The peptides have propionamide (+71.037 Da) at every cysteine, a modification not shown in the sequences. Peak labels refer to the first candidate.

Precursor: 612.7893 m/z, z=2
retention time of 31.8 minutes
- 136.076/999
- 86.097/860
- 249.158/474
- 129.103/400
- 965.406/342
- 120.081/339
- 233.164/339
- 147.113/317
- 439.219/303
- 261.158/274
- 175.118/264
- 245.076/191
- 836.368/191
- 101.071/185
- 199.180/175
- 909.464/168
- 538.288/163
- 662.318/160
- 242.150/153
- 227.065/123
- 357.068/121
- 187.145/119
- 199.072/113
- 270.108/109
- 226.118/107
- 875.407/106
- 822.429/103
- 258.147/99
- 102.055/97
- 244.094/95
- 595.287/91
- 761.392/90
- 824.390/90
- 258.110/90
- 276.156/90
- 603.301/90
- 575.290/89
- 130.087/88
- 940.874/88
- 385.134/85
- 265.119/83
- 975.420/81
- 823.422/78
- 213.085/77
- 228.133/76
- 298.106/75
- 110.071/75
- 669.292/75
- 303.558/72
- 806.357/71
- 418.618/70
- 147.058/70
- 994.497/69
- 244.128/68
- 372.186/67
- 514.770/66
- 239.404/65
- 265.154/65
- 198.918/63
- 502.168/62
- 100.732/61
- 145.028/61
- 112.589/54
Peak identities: 86.097 immonium L/I | 102.055 a_1 | 129.103 y_1-H2O | 130.087 y_1-NH3 | 136.076 immonium Y | 147.113 y_1 | 227.065 b_2-H2O | 245.076 b_2 | 258.147 y_2-H2O | 276.156 y_2 | 298.106 b_3-H2O | 372.186 internal SGNI | 385.134 b_4-H2O | 439.219 y_3 | 538.288 y_4 | 669.292 b_7-H2O | 822.429 y_7 | 909.464 y_8
Call: EDASGNIVYEK
Reliability: 99%
Next best: none
Mods: none | Chemical formula: C52H81N13O21 | Calculated mass: 1223.5670 Da | Mass error: -2.4 ppm | Matched intensity: 43% | Backbone bonds with an ion: 7 of 10 | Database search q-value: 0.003 | Protein: Transmembrane glycoprotein NMB (GPNMB, A0AAA9T0T2) | Location: 133-143 | Organism: Bos taurus | Order not shown by the fragments: E1-D2, G5-I7
Apparently also in the isolation window: LFECSNQTGR/2 at m/z 613.28, with 175.118 y_1 | 261.158 b_2 | 575.290 y_5 | 662.318 y_6 | 836.368 y_7 | 965.406 y_8

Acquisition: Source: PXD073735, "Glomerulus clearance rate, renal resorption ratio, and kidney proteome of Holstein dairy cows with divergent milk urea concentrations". The sample was sourced from Bos taurus. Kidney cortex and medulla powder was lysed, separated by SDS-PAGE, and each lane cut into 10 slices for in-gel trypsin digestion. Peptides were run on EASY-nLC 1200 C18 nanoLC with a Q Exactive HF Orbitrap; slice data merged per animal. Sample details: strain: German Holstein; material: kidney cortex and medulla; medium: total mixed ration, 15% crude protein. Digestion was done with trypsin. Acquired on Q Exactive HF.